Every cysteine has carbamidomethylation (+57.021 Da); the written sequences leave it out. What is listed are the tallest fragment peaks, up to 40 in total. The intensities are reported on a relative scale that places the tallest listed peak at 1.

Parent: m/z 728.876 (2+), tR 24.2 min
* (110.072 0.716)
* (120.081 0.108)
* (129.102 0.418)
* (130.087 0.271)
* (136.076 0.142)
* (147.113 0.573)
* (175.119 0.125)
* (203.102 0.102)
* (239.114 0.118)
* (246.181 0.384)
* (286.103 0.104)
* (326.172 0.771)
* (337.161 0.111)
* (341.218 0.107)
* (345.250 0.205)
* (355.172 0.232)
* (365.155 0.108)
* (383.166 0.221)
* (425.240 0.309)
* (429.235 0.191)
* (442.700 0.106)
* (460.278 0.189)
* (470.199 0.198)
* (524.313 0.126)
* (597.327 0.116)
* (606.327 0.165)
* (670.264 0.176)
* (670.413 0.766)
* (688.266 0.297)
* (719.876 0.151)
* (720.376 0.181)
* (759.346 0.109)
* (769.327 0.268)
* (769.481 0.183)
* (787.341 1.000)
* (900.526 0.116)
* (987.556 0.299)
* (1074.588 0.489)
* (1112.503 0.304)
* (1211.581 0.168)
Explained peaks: 110.072 is imm. H; 129.102 is y1-H2O; 130.087 is y1-NH3; 147.113 is y1; 239.114 is TH internal; 246.181 is y2; 326.172 is PID internal; 345.250 is y3; 355.172 is a4; 365.155 is b4-H2O; 383.166 is b4; 425.240 is VPID internal; 442.700 is b9++; 460.278 is y4; 470.199 is b5; 597.327 is y11-H2O++; 606.327 is y11++; 670.264 is b7-H2O; 670.413 is y6; 688.266 is b7; 719.876 is precursor-H2O++; 720.376 is precursor-H2O++ isotope; 759.346 is a8; 769.327 is b8-H2O; 769.481 is y7; 787.341 is b8; 900.526 is y8; 987.556 is y9; 1074.588 is y10; 1112.503 is b11; 1211.581 is b12
Sequence: GSTHSSMVPIDVVK
Estimated confidence: 99%
Other contenders: nothing close
Modified residues: none; Calculated monoisotopic mass: 1455.7392 Da; Matched intensity: 90%; Backbone bonds with an ion: 11 of 13; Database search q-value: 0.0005; Source protein: Mitochondrial phosphate carrier protein (MIR1, P23641); Species: Saccharomyces cerevisiae; Residues the ladder does not order: G1-T3

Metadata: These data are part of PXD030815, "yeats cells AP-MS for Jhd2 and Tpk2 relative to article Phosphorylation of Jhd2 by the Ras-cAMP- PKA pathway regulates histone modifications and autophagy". This sample is of Saccharomyces cerevisiae origin. Experimental condition: material: affinity-purified protein complexes from cell lysate; medium: YPD rich medium; time: grown to OD600 1.0; extract: anti-FLAG or IgG bead affinity purification, on-bead trypsin digest. Digestion of the proteins employed trypsin. How were the spectra acquired? On Q Exactive HF, using HCD.